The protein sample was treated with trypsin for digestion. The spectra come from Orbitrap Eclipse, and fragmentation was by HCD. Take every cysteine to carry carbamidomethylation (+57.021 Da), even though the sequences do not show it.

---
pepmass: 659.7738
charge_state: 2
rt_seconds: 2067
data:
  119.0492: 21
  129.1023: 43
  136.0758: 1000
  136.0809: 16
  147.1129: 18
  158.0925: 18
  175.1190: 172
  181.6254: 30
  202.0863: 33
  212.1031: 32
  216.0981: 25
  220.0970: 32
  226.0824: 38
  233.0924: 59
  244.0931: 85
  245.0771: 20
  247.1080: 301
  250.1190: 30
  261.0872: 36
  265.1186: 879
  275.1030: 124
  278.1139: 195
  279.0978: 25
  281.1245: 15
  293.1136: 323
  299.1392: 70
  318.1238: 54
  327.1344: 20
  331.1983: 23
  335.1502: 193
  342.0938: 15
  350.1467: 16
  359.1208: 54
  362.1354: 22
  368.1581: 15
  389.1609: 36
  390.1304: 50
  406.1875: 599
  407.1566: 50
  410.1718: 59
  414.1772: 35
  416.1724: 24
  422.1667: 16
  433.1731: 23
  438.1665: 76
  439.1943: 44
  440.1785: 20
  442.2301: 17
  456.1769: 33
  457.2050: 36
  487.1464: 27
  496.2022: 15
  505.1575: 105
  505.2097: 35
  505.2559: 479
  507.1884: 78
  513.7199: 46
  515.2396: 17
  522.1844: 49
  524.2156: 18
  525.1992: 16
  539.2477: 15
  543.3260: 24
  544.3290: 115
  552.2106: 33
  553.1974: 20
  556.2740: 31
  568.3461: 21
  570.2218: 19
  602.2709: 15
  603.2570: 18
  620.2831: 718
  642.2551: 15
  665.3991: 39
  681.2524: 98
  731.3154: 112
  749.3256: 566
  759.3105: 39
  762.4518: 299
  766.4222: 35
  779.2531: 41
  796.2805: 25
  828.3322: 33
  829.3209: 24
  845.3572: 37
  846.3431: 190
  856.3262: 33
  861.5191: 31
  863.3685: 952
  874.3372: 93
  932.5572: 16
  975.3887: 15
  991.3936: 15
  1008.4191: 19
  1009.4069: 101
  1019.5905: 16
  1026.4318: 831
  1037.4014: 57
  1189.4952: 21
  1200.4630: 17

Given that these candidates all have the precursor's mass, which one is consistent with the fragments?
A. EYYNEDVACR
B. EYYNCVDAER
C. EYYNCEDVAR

(A)
How many b and y ions match? 13 for A, 10 for B and 9 for C.

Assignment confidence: secure
Matched peaks:
mz,ion
136.0758,imm Y
158.0925,y1-NH3
175.1190,y1
216.0981,int. NE-CO
226.0824,int. NE-H2O
244.0931,int. NE
245.0771,int. ED
250.1190,int. YN-CO
265.1186,a2
275.1030,b2-H2O
278.1139,int. YN
293.1136,b2
299.1392,int. YY-CO
318.1238,y2-NH3
327.1344,int. YY
335.1502,y2
359.1208,int. NED
389.1609,y3-NH3
406.1875,y3
407.1566,int. YNE
438.1665,b3-H2O
456.1769,b3
505.2097,y8-NH3(2+)
505.2559,y4
513.7199,y8(2+)
522.1844,int. YNED
552.2106,b4-H2O
553.1974,b4-NH3
570.2218,b4
602.2709,y5-H2O
603.2570,y5-NH3
620.2831,y5
681.2524,b5-H2O
731.3154,y6-H2O
749.3256,y6
796.2805,b6-H2O
845.3572,y7-H2O
846.3431,y7-NH3
863.3685,y7
1008.4191,y8-H2O
1009.4069,y8-NH3
1026.4318,y8
1189.4952,y9